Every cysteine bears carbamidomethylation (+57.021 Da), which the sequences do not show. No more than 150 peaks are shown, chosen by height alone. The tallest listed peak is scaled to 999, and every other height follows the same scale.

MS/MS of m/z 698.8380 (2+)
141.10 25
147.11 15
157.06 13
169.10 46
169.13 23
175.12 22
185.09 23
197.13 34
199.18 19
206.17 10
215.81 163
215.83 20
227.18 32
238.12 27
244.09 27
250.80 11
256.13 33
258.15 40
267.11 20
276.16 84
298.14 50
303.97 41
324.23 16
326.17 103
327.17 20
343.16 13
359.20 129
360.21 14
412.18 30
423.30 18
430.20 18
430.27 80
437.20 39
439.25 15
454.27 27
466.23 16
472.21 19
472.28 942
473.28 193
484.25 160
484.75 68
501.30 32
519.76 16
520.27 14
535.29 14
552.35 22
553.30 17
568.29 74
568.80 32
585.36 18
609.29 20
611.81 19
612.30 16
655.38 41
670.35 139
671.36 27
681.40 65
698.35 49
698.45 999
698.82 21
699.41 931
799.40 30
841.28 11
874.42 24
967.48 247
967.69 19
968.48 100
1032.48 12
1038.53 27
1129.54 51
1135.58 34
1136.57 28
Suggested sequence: SSSPAPAEPVDPSR
Certainty: 0.99
Modifications: none
Molecular formula: C58H93N17O23
Calculated monoisotopic mass: 1395.6630 Da
Bond coverage: 8 of 13
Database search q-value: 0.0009
From protein: BAI1 associated protein 3 (BAIAP3, A0AAA9TLY5)
Residues: 78-91
Protein's organism: Bos taurus
Fragment ions: 967.48 y9, 484.25 y9^2, 670.35 y6, 359.20 y3, 326.17 EPV internal, 968.48 y9 M+1, 568.29 y11^2, 484.75 y9^2 M+1, 298.14 PAE internal, 1135.58 y11, 256.13 SPA internal, 568.80 y11^2 M+1, 799.40 y7, 412.18 b5-H2O, 238.12 SPA-H2O internal, 244.09 b3-H2O, 671.36 y6 M+1, 1038.53 y10, 175.12 y1, 327.17 EPV internal M+1, 609.29 PAEPVD internal, 611.81 y12^2, 430.20 b5, 466.23 PAPAE internal, 519.76 y10^2, 520.27 y10^2 M+1, 360.21 y3 M+1, 157.06 b2-H2O

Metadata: Sample organism: Bos taurus. Tissue homogenised with beads, protein extracted and digested with the PreOmics iST kit; peptides in 3% acetonitrile/0.1% formic acid analysed by label-free nanoLC-MS/MS on an M-Class UPLC coupled to a Q Exactive HF-X; MaxQuant/Andromeda search. Sample conditions: material: hypothalamic arcuate nucleus. Proteins were subjected to digestion with trypsin. Fragmentation type: HCD.